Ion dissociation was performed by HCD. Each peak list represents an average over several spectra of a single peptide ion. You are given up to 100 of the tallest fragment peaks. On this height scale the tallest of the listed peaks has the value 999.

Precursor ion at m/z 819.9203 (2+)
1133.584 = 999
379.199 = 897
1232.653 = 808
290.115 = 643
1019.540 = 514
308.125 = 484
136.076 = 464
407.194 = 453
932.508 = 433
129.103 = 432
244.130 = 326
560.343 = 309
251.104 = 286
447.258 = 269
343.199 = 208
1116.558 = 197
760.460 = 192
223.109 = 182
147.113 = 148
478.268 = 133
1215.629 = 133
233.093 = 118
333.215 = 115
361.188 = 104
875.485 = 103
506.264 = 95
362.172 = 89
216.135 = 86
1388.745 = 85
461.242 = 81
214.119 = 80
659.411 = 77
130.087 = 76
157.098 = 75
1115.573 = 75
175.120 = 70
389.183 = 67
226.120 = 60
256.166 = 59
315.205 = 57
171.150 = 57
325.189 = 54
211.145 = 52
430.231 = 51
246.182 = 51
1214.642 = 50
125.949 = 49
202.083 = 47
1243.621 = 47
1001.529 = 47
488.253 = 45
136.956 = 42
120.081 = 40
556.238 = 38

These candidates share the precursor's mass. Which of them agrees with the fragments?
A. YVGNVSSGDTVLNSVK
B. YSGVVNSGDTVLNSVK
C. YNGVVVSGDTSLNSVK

YSGVVNSGDTVLNSVK, choice B.

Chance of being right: 0.99
Peaks accounted for: 129.103 y1-18; 130.087 y1-17; 136.076 immonium Y; 147.113 y1; 157.098 int. GV; 202.083 int. NS; 214.119 int. VN; 223.109 a2; 226.120 int. SGV-18; 233.093 b2-18; 244.130 int. SGV; 246.182 y2; 251.104 b2; 256.166 int. GVV; 290.115 b3-18; 308.125 b3; 315.205 y3-18; 333.215 y3; 343.199 int. SGVV; 379.199 a4; 389.183 b4-18; 407.194 b4; 430.231 y4-17; 447.258 y4; 478.268 a5; 488.253 b5-18; 506.264 b5; 560.343 y5; 659.411 y6; 760.460 y7; 875.485 y8; 932.508 y9; 1001.529 y10-18; 1019.540 y10; 1115.573 y11-18; 1116.558 y11-17; 1133.584 y11; 1214.642 y12-18; 1215.629 y12-17; 1232.653 y12; 1388.745 y14